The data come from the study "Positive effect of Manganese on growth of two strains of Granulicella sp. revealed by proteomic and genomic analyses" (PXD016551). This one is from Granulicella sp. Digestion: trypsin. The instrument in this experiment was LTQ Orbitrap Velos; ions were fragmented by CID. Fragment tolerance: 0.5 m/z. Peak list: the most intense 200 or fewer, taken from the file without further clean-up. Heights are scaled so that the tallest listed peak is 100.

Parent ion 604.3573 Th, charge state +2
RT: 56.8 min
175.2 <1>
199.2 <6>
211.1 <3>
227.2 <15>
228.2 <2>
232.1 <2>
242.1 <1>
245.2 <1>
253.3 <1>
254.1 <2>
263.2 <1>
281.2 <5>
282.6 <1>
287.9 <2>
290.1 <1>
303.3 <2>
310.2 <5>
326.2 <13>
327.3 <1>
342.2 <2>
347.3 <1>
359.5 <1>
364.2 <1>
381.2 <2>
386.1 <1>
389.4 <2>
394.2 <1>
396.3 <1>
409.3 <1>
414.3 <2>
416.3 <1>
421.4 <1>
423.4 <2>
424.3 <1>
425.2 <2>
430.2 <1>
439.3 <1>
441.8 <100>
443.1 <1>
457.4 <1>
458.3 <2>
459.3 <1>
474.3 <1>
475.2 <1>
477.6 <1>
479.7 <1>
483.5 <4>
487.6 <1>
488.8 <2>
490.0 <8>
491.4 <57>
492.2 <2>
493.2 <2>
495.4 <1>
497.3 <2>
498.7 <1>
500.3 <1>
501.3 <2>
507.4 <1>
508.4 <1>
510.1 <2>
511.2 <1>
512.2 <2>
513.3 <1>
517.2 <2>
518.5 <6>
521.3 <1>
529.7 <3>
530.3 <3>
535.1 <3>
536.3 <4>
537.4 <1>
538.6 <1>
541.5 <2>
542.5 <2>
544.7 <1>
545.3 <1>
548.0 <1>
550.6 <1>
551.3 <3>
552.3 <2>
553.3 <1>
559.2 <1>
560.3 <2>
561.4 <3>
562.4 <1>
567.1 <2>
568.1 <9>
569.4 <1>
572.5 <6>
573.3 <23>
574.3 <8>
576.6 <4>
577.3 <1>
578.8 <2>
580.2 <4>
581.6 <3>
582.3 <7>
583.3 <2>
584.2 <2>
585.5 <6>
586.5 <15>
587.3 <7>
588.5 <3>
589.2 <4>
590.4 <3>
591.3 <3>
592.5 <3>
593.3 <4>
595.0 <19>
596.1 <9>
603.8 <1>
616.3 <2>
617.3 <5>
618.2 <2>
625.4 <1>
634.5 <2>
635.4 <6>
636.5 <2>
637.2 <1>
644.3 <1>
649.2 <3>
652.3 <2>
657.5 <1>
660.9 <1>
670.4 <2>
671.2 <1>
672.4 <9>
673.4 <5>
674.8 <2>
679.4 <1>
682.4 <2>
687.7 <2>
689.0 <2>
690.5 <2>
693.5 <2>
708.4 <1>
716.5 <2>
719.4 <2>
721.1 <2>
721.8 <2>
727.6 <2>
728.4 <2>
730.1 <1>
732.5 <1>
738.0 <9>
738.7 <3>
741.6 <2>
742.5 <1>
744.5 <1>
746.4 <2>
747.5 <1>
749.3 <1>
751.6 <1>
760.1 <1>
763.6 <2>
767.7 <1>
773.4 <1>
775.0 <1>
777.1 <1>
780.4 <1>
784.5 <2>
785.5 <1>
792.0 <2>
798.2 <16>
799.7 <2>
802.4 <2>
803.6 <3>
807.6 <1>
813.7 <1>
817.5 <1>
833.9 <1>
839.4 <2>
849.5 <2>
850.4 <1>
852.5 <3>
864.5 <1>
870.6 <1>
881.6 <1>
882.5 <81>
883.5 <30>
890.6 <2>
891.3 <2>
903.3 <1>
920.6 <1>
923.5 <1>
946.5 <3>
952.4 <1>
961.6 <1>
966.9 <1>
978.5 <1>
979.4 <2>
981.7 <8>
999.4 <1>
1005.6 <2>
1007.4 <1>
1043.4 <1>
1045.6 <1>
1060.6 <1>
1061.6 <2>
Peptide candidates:
1) LIVPIVPDEGR [0.98]
Modified residues: none
Formula: C55H94N14O16
Calculated monoisotopic mass: 1206.6972 Da
Mass error: +2.3 ppm
Explained intensity: 48%
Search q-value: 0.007
Measured neutral mass: 1206.700 Da
Residues whose order the peaks leave open: P4-I5, P7-R11
Interpreted peaks: 573.3 y5 | 672.4 y6 | 882.5 y8 | 441.8 y8++ | 981.7 y9 | 491.4 y9++ | 227.2 b2 | 326.2 b3 | 536.3 b5 | 635.4 b6 | 518.5 b5-H2O | 199.2 a2 | 1005.6 a10 | 537.4 b5 13C | 574.3 y5 13C | 636.5 b6 13C | 673.4 y6 13C | 883.5 y8 13C